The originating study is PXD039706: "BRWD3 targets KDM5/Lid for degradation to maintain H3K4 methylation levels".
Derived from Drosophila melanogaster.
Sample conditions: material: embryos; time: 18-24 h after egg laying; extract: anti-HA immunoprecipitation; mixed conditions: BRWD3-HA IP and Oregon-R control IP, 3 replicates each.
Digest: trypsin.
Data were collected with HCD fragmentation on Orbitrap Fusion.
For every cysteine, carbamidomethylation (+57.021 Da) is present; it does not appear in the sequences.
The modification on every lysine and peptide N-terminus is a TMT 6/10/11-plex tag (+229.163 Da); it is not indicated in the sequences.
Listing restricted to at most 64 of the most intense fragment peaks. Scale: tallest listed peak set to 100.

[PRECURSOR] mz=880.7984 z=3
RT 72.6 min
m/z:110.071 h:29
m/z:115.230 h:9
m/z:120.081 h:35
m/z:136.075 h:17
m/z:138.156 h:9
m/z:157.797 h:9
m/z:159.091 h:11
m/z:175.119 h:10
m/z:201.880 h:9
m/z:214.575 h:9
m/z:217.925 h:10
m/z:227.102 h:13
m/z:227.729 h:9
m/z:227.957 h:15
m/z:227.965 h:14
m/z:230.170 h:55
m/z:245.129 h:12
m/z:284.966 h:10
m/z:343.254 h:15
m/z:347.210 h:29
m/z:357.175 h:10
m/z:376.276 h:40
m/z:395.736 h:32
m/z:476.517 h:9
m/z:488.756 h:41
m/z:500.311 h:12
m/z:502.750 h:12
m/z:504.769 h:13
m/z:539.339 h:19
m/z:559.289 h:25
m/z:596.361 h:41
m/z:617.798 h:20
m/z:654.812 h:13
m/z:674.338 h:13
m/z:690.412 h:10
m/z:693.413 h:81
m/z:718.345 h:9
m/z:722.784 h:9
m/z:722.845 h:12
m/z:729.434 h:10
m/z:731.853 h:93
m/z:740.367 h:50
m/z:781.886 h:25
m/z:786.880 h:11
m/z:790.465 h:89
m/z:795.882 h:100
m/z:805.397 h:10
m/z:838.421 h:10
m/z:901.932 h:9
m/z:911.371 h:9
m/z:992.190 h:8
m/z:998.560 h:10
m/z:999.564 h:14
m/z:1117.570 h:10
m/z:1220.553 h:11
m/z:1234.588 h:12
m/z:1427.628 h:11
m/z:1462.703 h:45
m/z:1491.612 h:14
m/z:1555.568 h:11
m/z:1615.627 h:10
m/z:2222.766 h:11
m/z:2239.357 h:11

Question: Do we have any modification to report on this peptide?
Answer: No, nothing to report.

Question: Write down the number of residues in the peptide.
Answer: 18 residues long.

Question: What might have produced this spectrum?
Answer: NRPYTDEELDQIFPPGYK [0.99]

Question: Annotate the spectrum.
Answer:
  120.081 imm(F)
  136.075 imm(Y)
  230.170 intact tag
  245.129 int FP
  347.210 y4²⁺
  357.175 int LDQ
  376.276 y1
  395.736 y5²⁺
  488.756 b6²⁺
  500.311 b2
  539.339 y2
  596.361 y3
  617.798 b8²⁺
  674.338 b9²⁺
  693.413 y4
  722.845 b10-H2O²⁺
  731.853 b10²⁺
  786.880 b11-H2O²⁺
  790.465 y5
  795.882 b11²⁺
  1234.588 b8
  1462.703 b10

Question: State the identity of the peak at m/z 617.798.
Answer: Peak at m/z 617.798, assigned b8²⁺: the first 8 residues (NRPYTDEE), charge 2+.

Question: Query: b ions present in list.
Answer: b2, b6, b8, b9, b10 and b11.